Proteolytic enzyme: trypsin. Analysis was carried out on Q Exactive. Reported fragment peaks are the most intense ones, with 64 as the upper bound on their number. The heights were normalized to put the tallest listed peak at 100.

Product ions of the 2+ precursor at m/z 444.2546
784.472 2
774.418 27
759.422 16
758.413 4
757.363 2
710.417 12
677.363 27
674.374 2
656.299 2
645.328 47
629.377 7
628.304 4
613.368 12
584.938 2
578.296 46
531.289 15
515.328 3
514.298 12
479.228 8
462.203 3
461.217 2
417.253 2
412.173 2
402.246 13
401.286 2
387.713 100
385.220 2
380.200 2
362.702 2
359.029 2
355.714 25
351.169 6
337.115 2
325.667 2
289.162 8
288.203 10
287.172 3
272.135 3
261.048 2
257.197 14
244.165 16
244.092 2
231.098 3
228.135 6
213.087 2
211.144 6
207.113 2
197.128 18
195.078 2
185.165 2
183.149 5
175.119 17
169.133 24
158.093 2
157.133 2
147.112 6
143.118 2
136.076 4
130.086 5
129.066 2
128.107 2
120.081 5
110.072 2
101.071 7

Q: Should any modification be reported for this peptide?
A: Yes. Modification(s): oxidation on M6.

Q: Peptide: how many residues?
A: Number of residues: 8.

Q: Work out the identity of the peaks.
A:
m/z 147.112: y(1) +K
m/z 351.169: y(3) +M(ox)G
m/z 479.228: y(4) +Q
m/z 578.296: y(5) +V
m/z 677.363: y(6) +V
m/z 774.418: y(7) +P
m/z 387.713: y(7)²⁺
m/z 211.144: b(2) +IP
m/z 130.086: y(1)-NH3
m/z 287.172: y(3)-CH4SO
m/z 461.217: y(4)-H2O
m/z 462.203: y(4)-NH3
m/z 514.298: y(5)-CH4SO
m/z 613.368: y(6)-CH4SO
m/z 710.417: y(7)-CH4SO
m/z 355.714: y(7)-CH4SO²⁺
m/z 183.149: a(2)
m/z 101.071: imm Q

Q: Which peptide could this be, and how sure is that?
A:
1. IPVVQM(ox)GK [very strong]

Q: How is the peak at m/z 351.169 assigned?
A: Ion y(3) is the peak at m/z 351.169: the last 3 residues (MGK), charge 1+.

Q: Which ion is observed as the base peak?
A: The peak at m/z 387.713 is the ion y(7)²⁺, which here means the last 7 residues (PVVQMGK), charge 2+.